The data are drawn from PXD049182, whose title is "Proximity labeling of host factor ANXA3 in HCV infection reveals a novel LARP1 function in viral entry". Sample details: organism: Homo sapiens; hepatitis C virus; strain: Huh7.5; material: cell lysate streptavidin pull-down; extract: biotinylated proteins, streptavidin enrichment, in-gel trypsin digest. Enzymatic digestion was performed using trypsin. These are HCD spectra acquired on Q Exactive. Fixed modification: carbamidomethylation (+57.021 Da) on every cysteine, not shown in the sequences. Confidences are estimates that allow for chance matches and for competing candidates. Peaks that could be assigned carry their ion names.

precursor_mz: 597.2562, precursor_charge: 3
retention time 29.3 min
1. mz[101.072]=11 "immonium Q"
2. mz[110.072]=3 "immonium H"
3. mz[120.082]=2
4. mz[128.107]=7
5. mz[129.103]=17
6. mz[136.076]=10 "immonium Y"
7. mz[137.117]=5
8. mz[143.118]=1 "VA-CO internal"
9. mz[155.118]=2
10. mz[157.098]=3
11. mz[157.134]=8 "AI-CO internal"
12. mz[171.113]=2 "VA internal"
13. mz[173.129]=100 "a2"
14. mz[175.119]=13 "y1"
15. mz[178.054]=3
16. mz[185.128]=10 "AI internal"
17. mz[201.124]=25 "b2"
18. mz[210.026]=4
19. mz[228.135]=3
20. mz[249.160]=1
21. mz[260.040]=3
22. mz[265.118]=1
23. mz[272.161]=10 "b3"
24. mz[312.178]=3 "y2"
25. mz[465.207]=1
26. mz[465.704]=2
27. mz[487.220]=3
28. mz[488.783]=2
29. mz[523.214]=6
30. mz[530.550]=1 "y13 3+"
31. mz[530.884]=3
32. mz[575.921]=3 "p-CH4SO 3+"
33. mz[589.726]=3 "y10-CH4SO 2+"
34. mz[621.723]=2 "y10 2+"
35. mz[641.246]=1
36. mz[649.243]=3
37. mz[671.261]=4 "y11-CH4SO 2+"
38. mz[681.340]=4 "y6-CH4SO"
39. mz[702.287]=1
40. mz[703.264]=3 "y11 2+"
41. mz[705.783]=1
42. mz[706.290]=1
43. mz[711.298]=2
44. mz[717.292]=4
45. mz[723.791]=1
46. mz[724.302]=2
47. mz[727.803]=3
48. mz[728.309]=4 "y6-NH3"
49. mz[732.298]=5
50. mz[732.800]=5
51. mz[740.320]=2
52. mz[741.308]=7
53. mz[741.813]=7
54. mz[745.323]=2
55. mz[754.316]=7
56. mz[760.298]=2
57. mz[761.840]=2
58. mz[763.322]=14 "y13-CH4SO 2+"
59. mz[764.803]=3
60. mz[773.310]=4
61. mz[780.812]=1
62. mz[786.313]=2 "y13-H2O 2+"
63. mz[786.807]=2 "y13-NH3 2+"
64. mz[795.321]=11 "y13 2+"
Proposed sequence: TVAIYSEQDTGQM[Oxidation]HR plus a calcium ion in place of two protons (+37.947 Da), site not determined
Confidence: uncertain, 40%